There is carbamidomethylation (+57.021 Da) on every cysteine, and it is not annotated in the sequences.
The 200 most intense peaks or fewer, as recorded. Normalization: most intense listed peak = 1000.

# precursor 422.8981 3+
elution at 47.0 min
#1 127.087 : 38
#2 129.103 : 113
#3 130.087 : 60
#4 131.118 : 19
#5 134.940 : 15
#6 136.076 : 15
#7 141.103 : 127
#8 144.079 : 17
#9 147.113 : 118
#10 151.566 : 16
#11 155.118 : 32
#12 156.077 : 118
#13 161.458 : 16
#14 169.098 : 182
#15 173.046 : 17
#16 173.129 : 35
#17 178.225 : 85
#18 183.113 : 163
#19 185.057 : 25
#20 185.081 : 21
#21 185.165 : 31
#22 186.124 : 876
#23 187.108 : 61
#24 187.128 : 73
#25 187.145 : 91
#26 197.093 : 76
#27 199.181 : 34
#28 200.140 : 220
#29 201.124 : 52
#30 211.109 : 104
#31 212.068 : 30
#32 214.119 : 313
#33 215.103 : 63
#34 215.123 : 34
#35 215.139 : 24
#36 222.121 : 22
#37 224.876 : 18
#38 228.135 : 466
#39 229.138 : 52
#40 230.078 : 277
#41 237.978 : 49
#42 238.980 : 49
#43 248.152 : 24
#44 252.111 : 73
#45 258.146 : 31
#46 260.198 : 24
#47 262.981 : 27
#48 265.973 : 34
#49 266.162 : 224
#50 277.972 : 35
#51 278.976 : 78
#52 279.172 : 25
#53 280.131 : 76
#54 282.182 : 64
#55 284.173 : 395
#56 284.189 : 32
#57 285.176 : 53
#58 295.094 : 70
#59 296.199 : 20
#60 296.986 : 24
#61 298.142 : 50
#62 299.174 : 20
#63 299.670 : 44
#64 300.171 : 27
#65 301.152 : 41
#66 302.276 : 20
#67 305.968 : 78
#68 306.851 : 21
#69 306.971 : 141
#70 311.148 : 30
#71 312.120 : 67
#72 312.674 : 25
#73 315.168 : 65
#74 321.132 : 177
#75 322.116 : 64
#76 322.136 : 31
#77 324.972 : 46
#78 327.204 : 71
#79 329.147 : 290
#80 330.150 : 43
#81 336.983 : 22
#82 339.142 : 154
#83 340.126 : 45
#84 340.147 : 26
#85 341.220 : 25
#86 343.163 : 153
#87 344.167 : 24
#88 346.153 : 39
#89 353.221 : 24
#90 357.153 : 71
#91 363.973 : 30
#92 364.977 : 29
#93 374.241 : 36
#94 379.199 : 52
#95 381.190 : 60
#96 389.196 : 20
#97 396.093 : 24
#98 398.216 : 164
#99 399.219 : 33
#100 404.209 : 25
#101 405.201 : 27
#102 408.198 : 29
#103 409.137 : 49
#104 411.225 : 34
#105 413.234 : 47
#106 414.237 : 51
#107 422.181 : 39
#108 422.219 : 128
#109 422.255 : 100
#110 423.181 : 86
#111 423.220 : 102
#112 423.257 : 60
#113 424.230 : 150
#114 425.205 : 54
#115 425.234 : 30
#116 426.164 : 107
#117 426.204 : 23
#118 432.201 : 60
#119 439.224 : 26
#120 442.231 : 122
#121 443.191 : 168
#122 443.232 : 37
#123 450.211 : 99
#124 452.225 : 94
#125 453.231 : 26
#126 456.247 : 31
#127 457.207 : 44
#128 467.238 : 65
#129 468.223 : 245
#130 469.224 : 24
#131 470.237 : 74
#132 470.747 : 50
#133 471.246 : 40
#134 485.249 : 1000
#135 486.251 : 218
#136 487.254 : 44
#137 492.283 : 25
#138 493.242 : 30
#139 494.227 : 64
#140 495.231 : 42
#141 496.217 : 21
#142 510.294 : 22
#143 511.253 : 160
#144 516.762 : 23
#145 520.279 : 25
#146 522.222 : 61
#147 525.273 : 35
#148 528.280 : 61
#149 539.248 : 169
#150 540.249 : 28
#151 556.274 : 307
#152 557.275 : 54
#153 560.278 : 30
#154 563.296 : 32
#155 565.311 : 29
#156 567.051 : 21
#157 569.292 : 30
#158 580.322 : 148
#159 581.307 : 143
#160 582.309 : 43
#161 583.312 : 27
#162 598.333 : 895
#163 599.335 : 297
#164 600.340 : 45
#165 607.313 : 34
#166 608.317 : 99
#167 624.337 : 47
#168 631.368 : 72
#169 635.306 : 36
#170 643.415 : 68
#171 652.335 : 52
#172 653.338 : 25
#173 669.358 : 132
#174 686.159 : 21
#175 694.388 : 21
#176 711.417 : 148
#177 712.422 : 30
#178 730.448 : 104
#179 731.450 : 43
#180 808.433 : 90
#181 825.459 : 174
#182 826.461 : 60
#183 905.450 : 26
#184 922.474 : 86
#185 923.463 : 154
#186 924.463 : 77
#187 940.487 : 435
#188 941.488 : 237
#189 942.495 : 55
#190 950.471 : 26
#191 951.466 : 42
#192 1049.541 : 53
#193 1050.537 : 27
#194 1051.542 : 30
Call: INVDNIISNHK
Conf.: 99%
Runners-up: -
Elemental formula: C54H91N17O18; Calculated monoisotopic mass: 1265.6728 Da; Share of listed intensity explained: 68%; Backbone bonds with an ion: 9 of 10; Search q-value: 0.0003; Protein match: ATP-dependent RNA helicase, putative (PBANKA_0100900, A0A509ADB0); Neutral mass: 1265.672 Da; Order not fixed by the main ion series: I1-N2
Labelled peaks: y1-H2O (129.103), y1-NH3 (130.087), y1 (147.113), IS-CO internal (173.129), IS-H2O internal (183.113), NV-CO internal (186.124), VD-CO internal (187.108), NV-CO internal isotope (187.128), a2 (200.140), IS internal (201.124), b2-NH3 (211.109), NV internal (214.119), VD internal (215.103), NV internal isotope (215.123), b2 (228.135), b2 isotope (229.138), DN internal (230.078), NH internal (252.111), y2-H2O (266.162), y2 (284.173), y2 isotope (285.176), y5(2+) (299.670), y5(2+) isotope (300.171), ISN internal (315.168), SNH-H2O internal (321.132), SNH-H2O internal isotope (322.136), b3 (327.204), NVD internal (329.147), NVD internal isotope (330.150), SNH internal (339.142), SNH internal isotope (340.147), NII internal (341.220), DNI internal (343.163), DNI internal isotope (344.167), y3-NH3 (381.190), y3 (398.216), y3 isotope (399.219), y7(2+) (413.234), a4 (414.237), b4-NH3 (425.205), b4 (442.231), NVDN internal (443.191), b4 isotope (443.232), ISNH internal (452.225), ISNH internal isotope (453.231), DNII internal (456.247), y4-H2O (467.238), y4-NH3 (468.223), y4-NH3 isotope (469.224), y8(2+) (470.747), y8(2+) isotope (471.246), y4 (485.249), y4 isotope (486.251), y4 2nd isotope (487.254), y9(2+) (520.279), a5 (528.280), b5-NH3 (539.248), b5-NH3 isotope (540.249), b5 (556.274), b5 isotope (557.275), y5-H2O (580.322), y5-NH3 (581.307), y5-NH3 isotope (582.309), y5-NH3 2nd isotope (583.312), y5 (598.333), y5 isotope (599.335), y5 2nd isotope (600.340), b6-NH3 (652.335), b6-NH3 isotope (653.338), b6 (669.358), y6-NH3 (694.388), y6 (711.417), y6 isotope (712.422), y7-NH3 (808.433), y7 (825.459), y7 isotope (826.461), y8-H2O (922.474), y8-NH3 (923.463), y8-NH3 isotope (924.463), y8 (940.487), y8 isotope (941.488), y8 2nd isotope (942.495)

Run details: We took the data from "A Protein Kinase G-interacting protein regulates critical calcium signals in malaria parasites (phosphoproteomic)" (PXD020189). Organism: Plasmodium berghei ANKA. The study examines how the cGMP-dependent protein kinase PKG controls calcium signals in malaria parasites through its partner protein ICM1. Phosphoproteomic analysis in Plasmodium berghei gametocytes maps a densely phosphorylated ICM1 region whose phosphorylation depends on PKG activity. Conditions of this sample: strain: ANKA. Proteins were proteolysed with trypsin. The data come from Orbitrap Fusion Lumos.